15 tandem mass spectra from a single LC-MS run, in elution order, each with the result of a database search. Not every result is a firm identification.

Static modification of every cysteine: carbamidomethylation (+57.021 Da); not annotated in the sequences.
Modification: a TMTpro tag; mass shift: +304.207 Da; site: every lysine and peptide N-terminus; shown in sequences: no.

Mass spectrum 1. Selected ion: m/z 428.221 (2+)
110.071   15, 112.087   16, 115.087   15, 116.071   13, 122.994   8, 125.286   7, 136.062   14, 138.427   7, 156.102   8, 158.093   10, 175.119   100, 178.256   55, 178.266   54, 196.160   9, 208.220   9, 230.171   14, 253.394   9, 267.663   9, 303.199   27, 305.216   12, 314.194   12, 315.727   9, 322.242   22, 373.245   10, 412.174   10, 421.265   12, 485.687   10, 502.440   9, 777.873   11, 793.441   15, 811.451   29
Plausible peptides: no confident match
Measured neutral mass: 854.427 Da

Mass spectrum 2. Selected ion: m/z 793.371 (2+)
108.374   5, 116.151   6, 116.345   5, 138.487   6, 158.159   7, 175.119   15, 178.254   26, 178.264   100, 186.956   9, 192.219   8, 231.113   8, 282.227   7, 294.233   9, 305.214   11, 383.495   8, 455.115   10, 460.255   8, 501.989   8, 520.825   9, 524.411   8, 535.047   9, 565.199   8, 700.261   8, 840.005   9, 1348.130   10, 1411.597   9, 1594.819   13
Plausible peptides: not identified
Measured neutral mass: 1584.727 Da

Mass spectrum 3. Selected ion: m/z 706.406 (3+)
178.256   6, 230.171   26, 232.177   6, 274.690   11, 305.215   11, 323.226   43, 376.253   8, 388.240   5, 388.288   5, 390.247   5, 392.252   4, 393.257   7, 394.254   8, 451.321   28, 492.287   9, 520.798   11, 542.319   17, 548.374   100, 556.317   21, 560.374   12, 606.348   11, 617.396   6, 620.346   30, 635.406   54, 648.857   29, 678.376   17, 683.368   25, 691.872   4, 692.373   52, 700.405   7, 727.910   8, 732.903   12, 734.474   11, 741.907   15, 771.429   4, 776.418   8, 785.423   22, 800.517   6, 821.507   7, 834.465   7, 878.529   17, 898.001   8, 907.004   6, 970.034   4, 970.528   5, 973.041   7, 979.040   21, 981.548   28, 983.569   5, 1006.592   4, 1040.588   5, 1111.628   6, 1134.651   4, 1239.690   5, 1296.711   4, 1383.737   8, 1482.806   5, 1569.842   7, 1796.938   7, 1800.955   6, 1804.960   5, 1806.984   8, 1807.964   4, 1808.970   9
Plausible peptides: {"LRGFIDQNFSPSK": "30%", "LRGFIDQNFSSPK": "5%", "something unlisted": "65%"}
The order of two neighbouring residues is in doubt.
Measured neutral mass: 2116.196 Da
Matched peaks for the first candidate: 451.321 (y1), 635.406 (y3), 492.287 (y6^2+), 1111.628 (y7), 556.317 (y7^2+), 1006.592 (b6), 1134.651 (b7), 1482.806 (b10), 741.907 (b10^2+), 617.396 (y3-H2O), 732.903 (b10-H2O^2+), 700.405 (precursor-H2O^3+), 305.215 (cleaved tag)

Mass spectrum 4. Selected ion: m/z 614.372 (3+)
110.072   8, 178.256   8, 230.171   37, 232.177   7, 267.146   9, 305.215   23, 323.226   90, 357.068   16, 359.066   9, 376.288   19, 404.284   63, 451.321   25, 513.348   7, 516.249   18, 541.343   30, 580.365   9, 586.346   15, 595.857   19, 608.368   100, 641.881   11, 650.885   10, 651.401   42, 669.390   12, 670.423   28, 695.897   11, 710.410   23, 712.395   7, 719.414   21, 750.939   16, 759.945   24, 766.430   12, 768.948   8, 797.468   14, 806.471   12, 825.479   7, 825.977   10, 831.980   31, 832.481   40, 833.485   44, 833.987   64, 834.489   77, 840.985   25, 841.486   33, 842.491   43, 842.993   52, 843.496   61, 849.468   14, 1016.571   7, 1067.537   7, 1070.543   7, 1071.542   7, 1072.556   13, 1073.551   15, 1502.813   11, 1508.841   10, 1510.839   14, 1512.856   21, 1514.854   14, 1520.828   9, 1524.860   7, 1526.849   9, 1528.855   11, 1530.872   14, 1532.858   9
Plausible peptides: unidentified
Measured neutral mass: 1840.094 Da

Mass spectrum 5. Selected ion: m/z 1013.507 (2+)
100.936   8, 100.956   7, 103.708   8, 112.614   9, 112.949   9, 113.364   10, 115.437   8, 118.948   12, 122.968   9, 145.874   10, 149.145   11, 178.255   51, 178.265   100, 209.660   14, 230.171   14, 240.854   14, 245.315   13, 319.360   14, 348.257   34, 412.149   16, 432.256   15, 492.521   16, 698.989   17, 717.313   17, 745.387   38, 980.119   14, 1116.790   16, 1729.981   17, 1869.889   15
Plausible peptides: {"NSSSAGSGSLEPSEGLSR": "60%", "something unlisted": "40%"}
Measured neutral mass: 2024.999 Da
Matched peaks: 432.256 (y4), 745.387 (y7)

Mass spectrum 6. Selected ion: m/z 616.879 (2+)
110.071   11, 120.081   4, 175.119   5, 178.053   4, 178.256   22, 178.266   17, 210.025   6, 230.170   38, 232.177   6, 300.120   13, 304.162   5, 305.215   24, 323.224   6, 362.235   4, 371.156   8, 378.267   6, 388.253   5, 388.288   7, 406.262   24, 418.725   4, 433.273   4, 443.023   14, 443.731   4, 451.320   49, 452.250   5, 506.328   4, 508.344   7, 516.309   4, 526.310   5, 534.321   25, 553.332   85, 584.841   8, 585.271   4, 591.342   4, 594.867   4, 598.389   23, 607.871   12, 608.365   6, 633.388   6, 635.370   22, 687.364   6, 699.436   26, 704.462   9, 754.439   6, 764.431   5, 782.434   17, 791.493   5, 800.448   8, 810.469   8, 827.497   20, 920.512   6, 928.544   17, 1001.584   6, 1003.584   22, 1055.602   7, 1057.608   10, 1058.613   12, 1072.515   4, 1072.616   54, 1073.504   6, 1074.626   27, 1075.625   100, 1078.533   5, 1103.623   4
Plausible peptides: unknown
Measured neutral mass: 1231.743 Da

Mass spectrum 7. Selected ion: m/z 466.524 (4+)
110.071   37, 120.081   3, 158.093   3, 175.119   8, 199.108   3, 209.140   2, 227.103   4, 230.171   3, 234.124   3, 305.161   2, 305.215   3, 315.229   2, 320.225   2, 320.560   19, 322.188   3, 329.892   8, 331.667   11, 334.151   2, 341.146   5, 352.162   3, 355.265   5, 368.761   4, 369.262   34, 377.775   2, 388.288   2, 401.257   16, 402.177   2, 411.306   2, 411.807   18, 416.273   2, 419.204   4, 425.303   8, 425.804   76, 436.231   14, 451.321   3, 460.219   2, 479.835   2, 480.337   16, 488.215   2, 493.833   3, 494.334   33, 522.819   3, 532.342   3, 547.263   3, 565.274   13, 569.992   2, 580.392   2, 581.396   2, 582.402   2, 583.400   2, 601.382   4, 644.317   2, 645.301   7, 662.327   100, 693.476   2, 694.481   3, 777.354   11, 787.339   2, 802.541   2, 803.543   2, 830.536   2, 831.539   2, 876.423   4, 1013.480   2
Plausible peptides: {"KLQERDYFR": "40%", "something unlisted": "60%"}
Measured neutral mass: 1862.067 Da
Matched peaks: 175.119 (y1), 322.188 (y2), 1013.480 (y7), 369.262 (b1^2+), 425.804 (b2^2+), 158.093 (y1-NH3), 305.161 (y2-NH3), 120.081 (immonium F), 305.215 (cleaved tag)

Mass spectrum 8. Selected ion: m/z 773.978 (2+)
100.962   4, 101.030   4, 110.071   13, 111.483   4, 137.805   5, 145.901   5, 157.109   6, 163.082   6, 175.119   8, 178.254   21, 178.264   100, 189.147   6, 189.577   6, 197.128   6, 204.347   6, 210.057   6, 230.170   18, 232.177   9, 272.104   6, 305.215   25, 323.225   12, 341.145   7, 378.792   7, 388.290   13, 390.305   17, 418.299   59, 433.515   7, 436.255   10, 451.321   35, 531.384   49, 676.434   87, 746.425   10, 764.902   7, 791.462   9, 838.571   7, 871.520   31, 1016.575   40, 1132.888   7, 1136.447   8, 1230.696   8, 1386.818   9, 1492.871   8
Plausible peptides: {"LLPQDPQK": "65%", "something unlisted": "35%"}
Measured neutral mass: 1545.941 Da
Matched peaks: 451.321 (y1), 676.434 (y3), 791.462 (y4), 1016.575 (y6), 418.299 (b1), 531.384 (b2), 871.520 (b5), 390.305 (a1), 341.145 (internal PQD), 305.215 (cleaved tag)

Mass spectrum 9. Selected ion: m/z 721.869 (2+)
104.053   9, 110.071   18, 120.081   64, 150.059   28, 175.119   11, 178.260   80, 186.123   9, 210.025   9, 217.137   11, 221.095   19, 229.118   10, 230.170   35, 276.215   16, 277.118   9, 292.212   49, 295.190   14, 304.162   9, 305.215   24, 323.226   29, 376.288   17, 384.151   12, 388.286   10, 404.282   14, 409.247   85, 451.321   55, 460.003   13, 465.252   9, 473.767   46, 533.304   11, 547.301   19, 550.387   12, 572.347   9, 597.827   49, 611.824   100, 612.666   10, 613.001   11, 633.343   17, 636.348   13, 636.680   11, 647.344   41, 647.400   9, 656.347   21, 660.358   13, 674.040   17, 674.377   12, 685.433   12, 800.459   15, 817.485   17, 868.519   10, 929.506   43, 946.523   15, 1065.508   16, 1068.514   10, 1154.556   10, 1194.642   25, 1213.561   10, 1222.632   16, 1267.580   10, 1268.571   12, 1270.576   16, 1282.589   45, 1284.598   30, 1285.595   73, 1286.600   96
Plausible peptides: {"QRIDEFEAM": "60%", "something unlisted": "40%"}
Measured neutral mass: 1441.723 Da
Matched peaks: 150.059 (y1), 221.095 (y2), 817.485 (b4), 409.247 (b4^2+), 946.523 (b5), 473.767 (b5^2+), 547.301 (b6^2+), 1222.632 (b7), 611.824 (b7^2+), 647.344 (b8^2+), 572.347 (b2-NH3), 685.433 (b3-NH3), 800.459 (b4-NH3), 929.506 (b5-NH3), 465.252 (b5-NH3^2+), 1194.642 (a7), 104.053 (immonium M), 120.081 (immonium F), 305.215 (cleaved tag)

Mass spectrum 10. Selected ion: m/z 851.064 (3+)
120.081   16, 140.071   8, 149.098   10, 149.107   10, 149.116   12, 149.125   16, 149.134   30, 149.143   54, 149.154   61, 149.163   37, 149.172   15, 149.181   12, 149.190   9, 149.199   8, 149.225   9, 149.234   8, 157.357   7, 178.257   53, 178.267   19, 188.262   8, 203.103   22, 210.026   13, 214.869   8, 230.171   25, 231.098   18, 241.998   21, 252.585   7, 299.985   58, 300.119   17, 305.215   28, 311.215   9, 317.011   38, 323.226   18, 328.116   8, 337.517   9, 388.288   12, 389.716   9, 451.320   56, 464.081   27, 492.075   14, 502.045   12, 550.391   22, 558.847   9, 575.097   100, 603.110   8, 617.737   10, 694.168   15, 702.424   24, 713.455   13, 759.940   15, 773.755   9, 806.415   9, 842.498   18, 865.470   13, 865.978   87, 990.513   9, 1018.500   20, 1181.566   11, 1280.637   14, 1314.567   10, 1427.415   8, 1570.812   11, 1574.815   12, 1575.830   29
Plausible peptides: none found
Measured neutral mass: 2550.170 Da

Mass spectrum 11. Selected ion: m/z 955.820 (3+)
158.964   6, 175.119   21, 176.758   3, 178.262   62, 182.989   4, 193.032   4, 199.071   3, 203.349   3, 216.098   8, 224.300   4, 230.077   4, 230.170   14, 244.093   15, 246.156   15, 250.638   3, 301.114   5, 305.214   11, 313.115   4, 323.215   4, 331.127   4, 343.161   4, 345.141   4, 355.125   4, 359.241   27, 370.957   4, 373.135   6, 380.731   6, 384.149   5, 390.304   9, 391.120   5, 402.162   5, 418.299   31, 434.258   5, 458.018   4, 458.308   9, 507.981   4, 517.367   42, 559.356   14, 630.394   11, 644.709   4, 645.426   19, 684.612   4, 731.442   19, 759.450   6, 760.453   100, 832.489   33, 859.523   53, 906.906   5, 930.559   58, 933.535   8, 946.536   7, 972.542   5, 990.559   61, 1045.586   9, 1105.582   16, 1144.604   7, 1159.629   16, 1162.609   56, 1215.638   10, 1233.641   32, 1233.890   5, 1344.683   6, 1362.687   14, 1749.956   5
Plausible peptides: no peptide assigned
Measured neutral mass: 2864.438 Da

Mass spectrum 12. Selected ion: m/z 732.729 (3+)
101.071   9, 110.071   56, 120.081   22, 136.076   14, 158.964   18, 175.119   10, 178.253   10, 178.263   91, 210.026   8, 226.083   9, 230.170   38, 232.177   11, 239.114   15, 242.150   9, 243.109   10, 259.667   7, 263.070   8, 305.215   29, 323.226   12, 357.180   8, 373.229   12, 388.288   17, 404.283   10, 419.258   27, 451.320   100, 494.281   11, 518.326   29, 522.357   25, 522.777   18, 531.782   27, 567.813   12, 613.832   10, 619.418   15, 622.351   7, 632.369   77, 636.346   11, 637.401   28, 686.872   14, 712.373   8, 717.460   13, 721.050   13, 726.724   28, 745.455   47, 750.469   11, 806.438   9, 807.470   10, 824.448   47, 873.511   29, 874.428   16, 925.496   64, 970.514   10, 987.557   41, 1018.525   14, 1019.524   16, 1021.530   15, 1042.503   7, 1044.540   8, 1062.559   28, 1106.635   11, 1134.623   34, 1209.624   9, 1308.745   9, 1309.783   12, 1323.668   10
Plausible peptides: no confident match
Measured neutral mass: 2195.165 Da

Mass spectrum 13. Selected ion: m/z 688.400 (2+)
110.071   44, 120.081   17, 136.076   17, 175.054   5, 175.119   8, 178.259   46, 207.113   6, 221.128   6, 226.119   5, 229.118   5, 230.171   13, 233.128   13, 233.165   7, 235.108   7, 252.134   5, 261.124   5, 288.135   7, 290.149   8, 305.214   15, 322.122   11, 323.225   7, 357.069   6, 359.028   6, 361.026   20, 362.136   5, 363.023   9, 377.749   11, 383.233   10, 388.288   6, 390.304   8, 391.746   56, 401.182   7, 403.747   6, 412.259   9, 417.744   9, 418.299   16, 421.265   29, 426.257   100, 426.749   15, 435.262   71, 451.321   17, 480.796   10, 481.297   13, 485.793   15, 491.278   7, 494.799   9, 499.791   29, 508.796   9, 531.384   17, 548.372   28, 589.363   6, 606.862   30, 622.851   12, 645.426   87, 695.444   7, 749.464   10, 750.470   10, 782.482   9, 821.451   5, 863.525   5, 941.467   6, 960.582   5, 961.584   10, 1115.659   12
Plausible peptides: unknown
Measured neutral mass: 1374.785 Da

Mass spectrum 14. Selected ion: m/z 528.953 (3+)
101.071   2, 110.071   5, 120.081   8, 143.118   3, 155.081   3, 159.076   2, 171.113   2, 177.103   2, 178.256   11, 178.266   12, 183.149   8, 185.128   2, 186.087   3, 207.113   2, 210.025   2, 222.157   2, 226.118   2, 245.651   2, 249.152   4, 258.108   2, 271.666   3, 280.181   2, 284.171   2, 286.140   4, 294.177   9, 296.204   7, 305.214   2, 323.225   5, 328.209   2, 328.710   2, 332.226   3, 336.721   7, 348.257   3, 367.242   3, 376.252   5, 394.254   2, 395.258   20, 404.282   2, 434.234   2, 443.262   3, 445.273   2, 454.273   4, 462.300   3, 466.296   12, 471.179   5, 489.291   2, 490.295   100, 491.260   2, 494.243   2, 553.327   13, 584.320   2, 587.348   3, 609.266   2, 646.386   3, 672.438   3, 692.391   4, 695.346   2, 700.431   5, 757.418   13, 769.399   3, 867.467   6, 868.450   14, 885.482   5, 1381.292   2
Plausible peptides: unassigned
Measured neutral mass: 1583.837 Da

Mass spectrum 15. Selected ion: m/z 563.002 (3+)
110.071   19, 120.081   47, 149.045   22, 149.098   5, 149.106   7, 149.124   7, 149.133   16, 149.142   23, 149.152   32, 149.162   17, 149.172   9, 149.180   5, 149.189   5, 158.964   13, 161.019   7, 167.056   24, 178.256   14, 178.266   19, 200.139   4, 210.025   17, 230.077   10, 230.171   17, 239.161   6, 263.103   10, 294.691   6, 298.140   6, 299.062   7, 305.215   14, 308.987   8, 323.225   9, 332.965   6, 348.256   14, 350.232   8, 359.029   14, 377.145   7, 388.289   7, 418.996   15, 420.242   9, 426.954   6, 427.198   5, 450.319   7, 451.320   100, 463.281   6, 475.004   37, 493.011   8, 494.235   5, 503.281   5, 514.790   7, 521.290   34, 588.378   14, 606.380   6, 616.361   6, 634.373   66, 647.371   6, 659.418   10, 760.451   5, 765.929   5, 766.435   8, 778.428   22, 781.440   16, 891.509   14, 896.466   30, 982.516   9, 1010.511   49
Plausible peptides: {"DTIFDNILK": "90%"}
Chemical formula: C65[13C]14H129N13[15N]4O22
Explained intensity: 41%
Backbone bonds with an ion: 7 of 8
Measured neutral mass: 1685.984 Da
Matched peaks: 451.320 (y1), 420.242 (b1), 521.290 (b2), 634.373 (b3), 781.440 (b4), 896.466 (b5), 1010.511 (b6), 503.281 (b2-H2O), 616.361 (b3-H2O), 606.380 (a3), 982.516 (a6), 377.145 (internal FDN), 120.081 (immonium F), 305.215 (cleaved tag)

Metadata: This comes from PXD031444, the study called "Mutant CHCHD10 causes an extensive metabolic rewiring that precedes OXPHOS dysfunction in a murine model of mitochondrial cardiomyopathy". The analysed material came from Mus musculus. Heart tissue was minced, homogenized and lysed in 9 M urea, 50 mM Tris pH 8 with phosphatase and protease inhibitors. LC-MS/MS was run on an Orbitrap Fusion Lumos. Recorded for this sample: material: heart. Digestion protease: trypsin. Measured on Orbitrap Fusion Lumos (HCD).